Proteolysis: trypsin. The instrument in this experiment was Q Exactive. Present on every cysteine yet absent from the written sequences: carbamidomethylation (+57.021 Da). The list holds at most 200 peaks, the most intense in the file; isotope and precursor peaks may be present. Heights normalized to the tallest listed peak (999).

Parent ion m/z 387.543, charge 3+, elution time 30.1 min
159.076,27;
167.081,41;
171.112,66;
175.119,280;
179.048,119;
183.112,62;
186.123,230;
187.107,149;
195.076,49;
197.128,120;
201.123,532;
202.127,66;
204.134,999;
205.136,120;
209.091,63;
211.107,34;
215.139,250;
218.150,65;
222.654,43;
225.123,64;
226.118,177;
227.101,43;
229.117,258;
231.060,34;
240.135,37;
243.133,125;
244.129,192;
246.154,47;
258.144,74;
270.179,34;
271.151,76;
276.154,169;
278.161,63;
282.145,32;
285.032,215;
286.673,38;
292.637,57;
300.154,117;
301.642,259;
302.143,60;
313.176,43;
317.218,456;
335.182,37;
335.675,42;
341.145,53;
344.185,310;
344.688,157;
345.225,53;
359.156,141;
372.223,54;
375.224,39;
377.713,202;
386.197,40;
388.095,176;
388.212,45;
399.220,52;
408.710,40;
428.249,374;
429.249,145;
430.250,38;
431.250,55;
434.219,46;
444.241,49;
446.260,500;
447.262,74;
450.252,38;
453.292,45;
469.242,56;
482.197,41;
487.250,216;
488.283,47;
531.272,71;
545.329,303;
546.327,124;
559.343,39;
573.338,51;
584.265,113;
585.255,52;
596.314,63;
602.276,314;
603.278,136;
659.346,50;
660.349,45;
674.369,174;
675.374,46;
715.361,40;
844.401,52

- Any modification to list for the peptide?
  Modifications to report: none.

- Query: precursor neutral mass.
  1159.607 Da. Working: subtract the proton mass 1.00728 from the m/z, then multiply by 3.

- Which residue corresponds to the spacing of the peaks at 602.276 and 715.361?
  The residue mass of leucine or isoleucine (L/I) is 113.084, which matches the gap of 113.085.

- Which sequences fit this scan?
  DKKDDIELGK
Conf.: 99%

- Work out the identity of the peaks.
  171.112 is internal LG; 186.123 is y2-H2O; 187.107 is y2-NH3; 201.123 is internal DI-CO; 202.127 is internal DI-CO 13C; 204.134 is y2; 205.136 is y2 13C; 215.139 is internal IE-CO; 225.123 is internal IE-H2O; 226.118 is b2-H2O; 227.101 is b2-NH3; 229.117 is internal DI; 231.060 is internal DD; 243.133 is internal IE; 244.129 is b2; 282.145 is internal ELG-H2O; 292.637 is b5-H2O(2+); 300.154 is internal ELG; 301.642 is b5(2+); 302.143 is b5(2+) 13C; 317.218 is y3; 359.156 is internal KDD; 372.223 is b3; 428.249 is y4-H2O; 429.249 is y4-H2O 13C; 430.250 is y4-H2O 13C2; 446.260 is y4; 447.262 is y4 13C; 469.242 is b4-H2O; 487.250 is b4; 559.343 is y5; 584.265 is b5-H2O; 585.255 is b5-NH3; 602.276 is b5; 603.278 is b5 13C; 674.369 is y6; 675.374 is y6 13C; 715.361 is b6; 844.401 is b7

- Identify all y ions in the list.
  y2, y3, y4, y5 and y6.

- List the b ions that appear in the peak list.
  b2, b3, b4, b5, b6 and b7.

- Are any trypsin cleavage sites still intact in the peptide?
  Missed cleavage count: 2; located after K2 and K3.

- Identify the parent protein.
  ATP-dependent Clp protease ATP-binding subunit ClpX (clpX, Q9I2U0), residues 104 to 113.